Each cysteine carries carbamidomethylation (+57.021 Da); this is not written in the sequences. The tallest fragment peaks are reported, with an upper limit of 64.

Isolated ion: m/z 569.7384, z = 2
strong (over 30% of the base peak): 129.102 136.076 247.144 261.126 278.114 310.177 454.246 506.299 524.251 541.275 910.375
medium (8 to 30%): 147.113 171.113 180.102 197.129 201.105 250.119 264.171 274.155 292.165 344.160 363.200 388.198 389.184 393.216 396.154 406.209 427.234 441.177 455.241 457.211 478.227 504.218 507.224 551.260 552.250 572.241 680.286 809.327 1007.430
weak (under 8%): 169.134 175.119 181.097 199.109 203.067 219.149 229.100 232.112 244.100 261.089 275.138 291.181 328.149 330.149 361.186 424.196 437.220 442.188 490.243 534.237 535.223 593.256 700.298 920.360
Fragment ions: 175.119: y1+ +R, 363.200: y3+ +ST, 478.227: y4+ +D, 593.256: y5+ +D, 680.286: y6+ +S, 809.327: y7+ +E, 910.375: y8+ +T, 1007.430: y9+ +P, 504.218: y9++, 229.100: b2+ +MP, 330.149: b3+ +T, 441.177: b4-H2O+, 201.105: a2+
ID: MPTESDDSTR
P(correct): 99%
Other candidates: none found
Mods: none; Precursor error: +1.3 ppm; Matched intensity: 19%; Cleavages seen: 8 of 9; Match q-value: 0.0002; Precursor neutral mass: 1137.462 Da; Residues whose order the peaks leave open: S8-T9

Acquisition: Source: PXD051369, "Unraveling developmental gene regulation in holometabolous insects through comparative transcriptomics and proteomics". Species sampled: Bombyx mori. The sample: material: whole animal; time: egg, freshly laid (white); stage: egg. The sample was digested using trypsin. Mass spectrometer: Orbitrap Exploris 480. Fragmentation method: HCD.